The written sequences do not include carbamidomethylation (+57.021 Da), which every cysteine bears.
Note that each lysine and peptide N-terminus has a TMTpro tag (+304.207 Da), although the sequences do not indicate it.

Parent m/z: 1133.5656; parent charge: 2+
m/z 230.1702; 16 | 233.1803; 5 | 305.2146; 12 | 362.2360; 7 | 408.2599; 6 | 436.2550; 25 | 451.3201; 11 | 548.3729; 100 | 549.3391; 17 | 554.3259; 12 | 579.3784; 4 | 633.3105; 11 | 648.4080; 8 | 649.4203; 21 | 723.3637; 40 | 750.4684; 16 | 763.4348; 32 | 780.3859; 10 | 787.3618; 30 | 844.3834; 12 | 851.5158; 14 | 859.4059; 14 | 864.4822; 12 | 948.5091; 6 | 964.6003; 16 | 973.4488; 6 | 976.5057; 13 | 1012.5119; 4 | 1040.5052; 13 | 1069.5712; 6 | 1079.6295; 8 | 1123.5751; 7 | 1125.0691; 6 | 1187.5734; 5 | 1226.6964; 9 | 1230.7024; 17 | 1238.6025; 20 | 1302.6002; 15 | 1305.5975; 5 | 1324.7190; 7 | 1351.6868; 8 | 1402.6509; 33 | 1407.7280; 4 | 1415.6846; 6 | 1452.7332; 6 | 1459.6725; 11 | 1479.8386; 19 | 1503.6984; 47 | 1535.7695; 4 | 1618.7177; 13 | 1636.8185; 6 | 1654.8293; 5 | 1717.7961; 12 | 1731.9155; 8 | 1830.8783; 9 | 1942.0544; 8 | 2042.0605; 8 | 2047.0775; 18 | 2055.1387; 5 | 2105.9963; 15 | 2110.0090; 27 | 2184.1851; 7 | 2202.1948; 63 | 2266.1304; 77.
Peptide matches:
1. MIVDTPGFQNPEWGGSAR (confident)
PTMs: only the fixed ones
Molecular formula: C94[13C]7H153N25[15N]2O30S
Monoisotopic mass: 2265.1173 Da
Precursor mass error: -0.3 ppm
Matched intensity: 34%
Bonds covered: 9 of 17
Protein match: Unconventional myosin-XVIIIa (Myo18a, D3ZFD0)
Species: Rattus norvegicus
Observed mass: 2265.117 Da
Identified fragments: 305.2146 = tag ion, 408.2599 = a1, 436.2550 = b1, 549.3391 = b2, 633.3105 = y6, 648.4080 = b3, 763.4348 = b4, 859.4059 = y8, 864.4822 = b5, 973.4488 = y9, 1305.5975 = y12, 1402.6509 = y13, 1407.7280 = b10, 1503.6984 = y14, 1618.7177 = y15, 1717.7961 = y16, 1830.8783 = y17, 2266.1304 = parent

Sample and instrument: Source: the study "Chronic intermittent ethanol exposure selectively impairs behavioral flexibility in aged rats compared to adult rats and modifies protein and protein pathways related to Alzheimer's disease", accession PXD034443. Sample: Rattus norvegicus. Sample conditions: material: hippocampus; time: young adult (8 weeks old at start); tmt mix: ethanol gavage and water gavage rats; fraction: 3. Proteolysis was carried out with trypsin. The peptides were measured on Q Exactive HF.